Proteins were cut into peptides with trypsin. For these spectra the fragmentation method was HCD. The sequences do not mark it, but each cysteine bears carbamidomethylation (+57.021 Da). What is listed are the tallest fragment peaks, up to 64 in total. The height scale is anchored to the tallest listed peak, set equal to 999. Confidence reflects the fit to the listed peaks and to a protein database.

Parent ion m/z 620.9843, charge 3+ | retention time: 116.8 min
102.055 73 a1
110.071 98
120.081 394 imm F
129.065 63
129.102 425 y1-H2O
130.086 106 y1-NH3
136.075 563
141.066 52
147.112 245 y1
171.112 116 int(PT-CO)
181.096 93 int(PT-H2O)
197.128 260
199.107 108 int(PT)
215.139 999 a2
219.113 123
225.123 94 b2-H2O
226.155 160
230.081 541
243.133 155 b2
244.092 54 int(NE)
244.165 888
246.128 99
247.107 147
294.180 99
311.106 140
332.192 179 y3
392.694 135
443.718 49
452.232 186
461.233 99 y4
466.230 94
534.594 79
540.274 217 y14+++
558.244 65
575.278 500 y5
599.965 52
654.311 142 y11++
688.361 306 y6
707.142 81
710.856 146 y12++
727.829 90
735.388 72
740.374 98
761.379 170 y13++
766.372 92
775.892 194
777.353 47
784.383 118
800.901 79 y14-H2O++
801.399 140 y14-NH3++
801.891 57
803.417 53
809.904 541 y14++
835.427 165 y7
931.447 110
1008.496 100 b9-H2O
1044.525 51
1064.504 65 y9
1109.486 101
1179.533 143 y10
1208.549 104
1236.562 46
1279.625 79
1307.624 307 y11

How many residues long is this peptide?
16 residues in total.

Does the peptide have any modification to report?
No, none.

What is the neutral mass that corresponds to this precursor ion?
Using (m/z − 1.00728) × 3, the mass is 1859.931 Da.

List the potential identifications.
ELPTLKDNDFINEGQK, 0.99